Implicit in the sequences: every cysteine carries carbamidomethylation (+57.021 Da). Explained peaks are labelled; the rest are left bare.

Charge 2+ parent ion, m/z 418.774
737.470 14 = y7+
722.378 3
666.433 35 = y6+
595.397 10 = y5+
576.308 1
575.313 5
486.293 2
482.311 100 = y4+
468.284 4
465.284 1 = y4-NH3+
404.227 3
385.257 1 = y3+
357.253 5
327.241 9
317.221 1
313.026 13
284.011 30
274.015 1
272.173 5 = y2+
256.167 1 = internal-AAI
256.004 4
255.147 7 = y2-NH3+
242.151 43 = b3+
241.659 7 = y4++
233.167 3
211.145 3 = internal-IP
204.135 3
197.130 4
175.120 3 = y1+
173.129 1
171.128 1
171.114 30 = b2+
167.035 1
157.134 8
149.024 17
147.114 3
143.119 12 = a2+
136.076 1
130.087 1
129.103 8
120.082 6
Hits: {"VAAIPLPR": "99%"}
Mods: none
Elemental formula: C39H69N11O9
Calculated mass: 835.5280 Da
Protein: NADP-dependent oxidoreductase domain-containing protein 1 (NOXRED1, Q6NXP6)
Position in protein: 170-177
Taxon: Homo sapiens
Neutral mass: 835.533 Da

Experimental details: Sample organism: Homo sapiens. Ions fragmented via HCD.